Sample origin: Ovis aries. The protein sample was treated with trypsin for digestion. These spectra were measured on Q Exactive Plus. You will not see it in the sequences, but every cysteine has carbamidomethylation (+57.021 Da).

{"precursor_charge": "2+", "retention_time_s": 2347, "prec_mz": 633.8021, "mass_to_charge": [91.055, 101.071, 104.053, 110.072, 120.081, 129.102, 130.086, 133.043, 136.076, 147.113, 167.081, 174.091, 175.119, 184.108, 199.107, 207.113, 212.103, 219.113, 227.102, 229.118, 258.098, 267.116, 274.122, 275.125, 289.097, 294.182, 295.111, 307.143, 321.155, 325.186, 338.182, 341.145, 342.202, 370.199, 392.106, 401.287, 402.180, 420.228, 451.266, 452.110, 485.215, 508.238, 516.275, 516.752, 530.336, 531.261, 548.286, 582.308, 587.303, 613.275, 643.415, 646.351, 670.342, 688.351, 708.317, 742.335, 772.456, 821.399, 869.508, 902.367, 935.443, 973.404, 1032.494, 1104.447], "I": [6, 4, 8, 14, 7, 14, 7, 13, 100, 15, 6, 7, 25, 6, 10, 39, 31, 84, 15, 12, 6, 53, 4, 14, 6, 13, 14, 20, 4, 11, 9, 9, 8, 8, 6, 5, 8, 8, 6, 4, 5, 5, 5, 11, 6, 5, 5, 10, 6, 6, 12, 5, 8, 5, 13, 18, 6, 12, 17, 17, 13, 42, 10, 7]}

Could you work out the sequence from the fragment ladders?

The precursor is at m/z 633.8021, its charge is 2+, and its neutral mass is 1265.590 Da.

y series | from C-terminus | start H2O + H+ (19.018):
y1 147.113: +128.095 = K
y2 307.143: +160.030 = C(+57.02)
y3 420.228: +113.085 = L/I
y4 548.286: +128.058 = Q
y5 708.317: +160.031 = C(+57.02)
y6 821.399: +113.082 = L/I
y7 935.443: +114.044 = N
y8 1032.494: +97.051 = P
Spacing between the final y ion and MH+: 234.10 = perhaps A + Y, or F + S, or H + P (order unknown)

Sequence with mass gaps: <234.10>PNLCQLCK. L = Leu or Ile.

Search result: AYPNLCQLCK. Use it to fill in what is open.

The gap of 234.10 is AY, calculated 234.100.
Peptide mass: 1265.590 Da (calculated).

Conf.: 99%
Fragment ions: 101.07 [imm(Q)]; 129.10 [y(1)-H2O+]; 130.09 [y(1)-NH3+]; 133.04 [imm(C(cam))]; 136.08 [imm(Y)]; 147.11 [y(1)+]; 207.11 [a(2)+]; 307.14 [y(2)+]; 325.19 [internal PNL]; 402.18 [internal LCQ]; 420.23 [y(3)+]; 485.22 [internal PNLC]; 508.24 [y(8)-NH3++]; 516.75 [y(8)++]; 531.26 [y(4)-NH3+]; 548.29 [y(4)+]; 613.28 [internal PNLCQ]; 708.32 [y(5)+]; 821.40 [y(6)+]; 935.44 [y(7)+]; 1032.49 [y(8)+]
Probably mixed in: HHLGAATPENPEIELLR, charge 3, m/z 633.00; its peaks: 175.12 [y(1)+]; 275.13 [b(2)+]; 401.29 [y(3)+]; 587.30 [b(6)+]; 643.42 [y(5)+]; 688.35 [b(7)+]; 772.46 [y(6)+]; 869.51 [y(7)+]